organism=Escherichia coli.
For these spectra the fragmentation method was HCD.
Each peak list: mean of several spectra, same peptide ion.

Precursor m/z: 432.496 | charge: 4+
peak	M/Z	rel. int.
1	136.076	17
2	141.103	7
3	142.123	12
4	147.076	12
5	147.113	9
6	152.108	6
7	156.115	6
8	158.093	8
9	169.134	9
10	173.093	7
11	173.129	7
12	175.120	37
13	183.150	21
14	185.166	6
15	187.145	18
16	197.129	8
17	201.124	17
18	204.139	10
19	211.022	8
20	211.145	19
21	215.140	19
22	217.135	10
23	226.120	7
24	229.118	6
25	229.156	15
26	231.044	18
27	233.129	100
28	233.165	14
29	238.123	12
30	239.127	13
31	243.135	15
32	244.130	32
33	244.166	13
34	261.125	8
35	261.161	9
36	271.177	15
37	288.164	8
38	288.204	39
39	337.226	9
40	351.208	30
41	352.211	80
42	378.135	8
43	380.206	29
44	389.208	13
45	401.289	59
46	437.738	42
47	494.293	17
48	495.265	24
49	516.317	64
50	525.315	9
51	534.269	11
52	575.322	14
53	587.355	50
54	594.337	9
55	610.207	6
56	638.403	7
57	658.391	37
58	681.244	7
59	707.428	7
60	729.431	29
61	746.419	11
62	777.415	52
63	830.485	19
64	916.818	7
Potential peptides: {"LTGRPIC[+57.0215]VTAAADILR": "99%"}
Order taken from the database: L1-T2, G3-P5, C7-V8
Peaks accounted for: y1-NH3 158.093, y1 175.120, a2 187.145, b2-H2O 197.129, b2 215.140, int. TAA-H2O 226.120, int. TAA 244.130, a3 244.166, y2-NH3 271.177, y2 288.204, y3 401.289, y4 516.317, b5 525.315, y5 587.355, b6 638.403, y6 658.391, y7 729.431, y8 830.485